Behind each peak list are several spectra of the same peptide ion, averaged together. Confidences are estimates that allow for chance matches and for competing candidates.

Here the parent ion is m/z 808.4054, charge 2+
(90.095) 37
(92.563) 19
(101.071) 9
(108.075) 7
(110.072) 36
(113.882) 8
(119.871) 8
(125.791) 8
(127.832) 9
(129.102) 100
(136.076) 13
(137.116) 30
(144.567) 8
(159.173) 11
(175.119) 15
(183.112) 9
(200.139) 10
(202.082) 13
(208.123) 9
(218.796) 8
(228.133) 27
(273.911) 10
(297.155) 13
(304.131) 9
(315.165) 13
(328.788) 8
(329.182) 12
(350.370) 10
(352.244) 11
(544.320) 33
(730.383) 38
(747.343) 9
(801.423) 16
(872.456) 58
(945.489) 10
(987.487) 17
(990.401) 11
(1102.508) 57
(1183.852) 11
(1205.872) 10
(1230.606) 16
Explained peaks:
* 175.119 = y1
* 730.383 = y7
* 801.423 = y8
* 872.456 = y9
* 987.487 = y10
* 1102.508 = y11
* 1230.606 = y12
* 228.133 = b2
* 315.165 = b3
* 297.155 = b3-H2O
* 200.139 = a2
* 101.071 = imm(Q)
Match: INSAKDDAAGQAIAN(deam)R [fairly high]
Modifications: deamidation on N15; Molecular formula: C65H110N22O26; Calculated mass: 1614.7962 Da; Bonds covered: 9 of 15; Protein match: Flagellin (fliC, P04949); Taxon: Escherichia coli; Order not shown by the fragments: I1-N2, G10-N15

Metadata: The origin of the sample is Escherichia coli. Fragmentation method: HCD.